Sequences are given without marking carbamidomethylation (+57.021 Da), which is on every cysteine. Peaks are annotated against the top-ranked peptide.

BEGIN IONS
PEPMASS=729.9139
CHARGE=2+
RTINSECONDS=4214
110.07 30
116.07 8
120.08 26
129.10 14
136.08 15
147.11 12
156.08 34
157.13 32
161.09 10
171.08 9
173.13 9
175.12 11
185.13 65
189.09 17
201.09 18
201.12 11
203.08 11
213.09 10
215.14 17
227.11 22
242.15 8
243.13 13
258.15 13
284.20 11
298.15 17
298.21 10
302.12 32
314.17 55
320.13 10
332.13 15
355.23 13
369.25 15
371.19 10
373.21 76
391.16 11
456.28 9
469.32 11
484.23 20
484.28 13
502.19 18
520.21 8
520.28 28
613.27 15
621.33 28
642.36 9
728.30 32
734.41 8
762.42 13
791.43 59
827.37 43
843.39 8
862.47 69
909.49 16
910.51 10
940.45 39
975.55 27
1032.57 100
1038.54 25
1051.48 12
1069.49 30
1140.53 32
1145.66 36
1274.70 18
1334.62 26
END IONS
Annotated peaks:
* 147.11 = y1
* 373.21 = y3
* 520.28 = y4
* 621.33 = y5
* 734.41 = y6
* 791.43 = y7
* 862.47 = y8
* 975.55 = y9
* 1032.57 = y10
* 1145.66 = y11
* 1274.70 = y12
* 185.13 = b2
* 314.17 = b3
* 484.28 = b5
* 129.10 = y1-H2O
* 258.15 = y2-H2O
* 157.13 = a2
* 456.28 = a5
* 201.09 = internal-AE
* 215.14 = internal-IT
* 242.15 = internal-GLA
* 243.13 = internal-EL
* 284.20 = internal-LGL
* 355.23 = internal-LGLA
* 371.19 = internal-AELG
* 120.08 = imm(F)
Likeliest peptide: LAELGLAGITFPEK
Chance of being right: 0.99
Other contenders: none
PTMs: none; Formula: C68H111N15O20; Error: +0.2 ppm; Bonds covered: 11 of 13; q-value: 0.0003; Observed mass: 1457.813 Da; Order not fixed by the main ion series: L1-A2, P12-E13

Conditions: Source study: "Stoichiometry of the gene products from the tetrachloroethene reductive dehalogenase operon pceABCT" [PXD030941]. The proteins had been digested by trypsin. The mass spectrometer was Orbitrap Exploris 480.